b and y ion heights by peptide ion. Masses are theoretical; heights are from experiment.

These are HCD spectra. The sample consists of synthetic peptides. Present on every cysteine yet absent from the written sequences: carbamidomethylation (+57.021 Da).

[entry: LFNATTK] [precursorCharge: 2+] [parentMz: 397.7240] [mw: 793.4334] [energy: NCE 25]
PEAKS
147.113; 3 = y1,
248.160; 9 = y2,
261.160; 15 = b2,
341.182; 3 = y6 2+,
349.208; 9 = y3,
375.203; 2 = b3,
420.245; 10 = y4,
534.288; 100 = y5,
681.357; 74 = y6

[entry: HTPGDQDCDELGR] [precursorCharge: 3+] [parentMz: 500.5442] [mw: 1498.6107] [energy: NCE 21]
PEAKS
175.119; 5 = y1,
232.140; 48 = y2,
237.637; 2 = y4 2+,
239.114; 23 = b2,
254.611; 5 = b5 2+,
295.151; 5 = y5 2+,
318.640; 19 = b6 2+,
345.224; 46 = y3,
375.166; 39 = y6 2+,
376.154; 44 = b7 2+,
393.188; 17 = b4,
432.679; 21 = y7 2+,
456.169; 9 = b8 2+,
474.267; 48 = y4,
496.709; 7 = y8 2+,
508.215; 50 = b5,
513.683; 6 = b9 2+,
578.204; 9 = b10 2+,
589.294; 100 = y5,
631.259; 5 = y11 2+,
634.746; 2 = b11 2+,
636.274; 30 = b6,
749.325; 57 = y6,
751.301; 38 = b7,
864.352; 38 = y7,
911.331; 6 = b8,
1026.358; 4 = b9,
1155.401; 8 = b10

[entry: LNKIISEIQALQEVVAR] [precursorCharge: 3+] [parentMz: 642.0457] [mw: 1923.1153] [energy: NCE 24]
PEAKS
175.119; 7 = y1,
228.134; 4 = b2,
246.156; 18 = y2,
345.224; 21 = y3,
351.201; 12 = y6 2+,
356.229; 8 = b3,
399.740; 6 = b7 2+,
407.743; 13 = y7 2+,
443.261; 7 = y8 2+,
444.293; 27 = y4,
456.282; 6 = b8 2+,
469.313; 9 = b4,
507.291; 16 = y9 2+,
520.311; 31 = b9 2+,
555.830; 44 = b10 2+,
563.833; 9 = y10 2+,
573.336; 57 = y5,
582.397; 25 = b5,
612.372; 11 = b11 2+,
669.429; 3 = b6,
671.870; 5 = y12 2+,
676.401; 7 = b12 2+,
701.394; 100 = y6,
728.412; 1 = y13 2+,
740.922; 10 = b13 2+,
790.456; 4 = b14 2+,
798.472; 29 = b7,
814.478; 42 = y7,
839.991; 1 = b15 2+,
849.001; 2 = y15 2+,
885.515; 49 = y8,
906.023; 2 = y16 2+,
911.556; 19 = b8,
1013.574; 17 = y9,
1039.615; 10 = b9,
1110.652; 24 = b10,
1126.658; 1 = y10,
1223.736; 7 = b11

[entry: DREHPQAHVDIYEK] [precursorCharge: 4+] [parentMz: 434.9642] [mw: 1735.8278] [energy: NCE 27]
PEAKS
147.113; 23 = y1,
220.113; 1 = y3 2+,
269.622; 24 = b4 2+,
272.135; 2 = b2,
276.155; 12 = y2,
276.655; 1 = y4 2+,
324.486; 15 = b8 3+,
357.509; 4 = b9 3+,
382.178; 9 = b6 2+,
383.703; 8 = y6 2+,
395.851; 75 = b10 3+,
400.540; 100 = y10 3+,
417.696; 17 = b7 2+,
433.546; 13 = b11 3+,
439.219; 32 = y3,
446.226; 1 = y11 3+,
452.232; 2 = y7 2+,
486.226; 69 = b8 2+,
487.751; 5 = y8 2+,
487.901; 2 = b12 3+,
530.915; 4 = b13 3+,
535.760; 8 = b9 2+,
538.237; 76 = b4,
551.780; 4 = y9 2+,
552.303; 30 = y4,
593.273; 82 = b10 2+,
600.306; 32 = y10 2+,
649.815; 35 = b11 2+,
667.330; 49 = y5,
731.347; 7 = b12 2+,
763.348; 4 = b6,
766.398; 7 = y6,
834.385; 14 = b7,
903.457; 2 = y7,
974.494; 3 = y8

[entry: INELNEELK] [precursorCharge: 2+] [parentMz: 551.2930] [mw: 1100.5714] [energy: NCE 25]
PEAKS
147.113; 11 = y1,
228.134; 51 = b2,
260.197; 11 = y2,
357.177; 30 = b3,
389.239; 6 = y3,
437.729; 1 = y7 2+,
470.261; 4 = b4,
494.751; 15 = y8 2+,
518.282; 10 = y4,
584.304; 1 = b5,
632.325; 55 = y5,
745.409; 49 = y6,
842.389; 3 = b7,
874.452; 100 = y7,
955.473; 1 = b8,
988.495; 80 = y8

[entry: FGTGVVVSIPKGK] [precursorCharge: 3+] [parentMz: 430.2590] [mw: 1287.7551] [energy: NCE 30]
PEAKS
147.113; 2 = y1,
204.134; 12 = y2,
205.097; 11 = b2,
215.145; 9 = y4 2+,
271.687; 1 = y5 2+,
306.145; 2 = b3,
315.203; 1 = y6 2+,
332.229; 5 = y3,
363.166; 3 = b4,
364.737; 4 = y7 2+,
414.271; 3 = y8 2+,
429.282; 100 = y4,
462.235; 11 = b5,
463.805; 1 = y9 2+,
492.316; 3 = y10 2+,
542.366; 9 = y5,
542.840; 1 = y11 2+,
561.303; 6 = b6,
571.351; 2 = y12 2+,
629.398; 38 = y6,
728.466; 22 = y7,
827.535; 13 = y8,
983.625; 1 = y10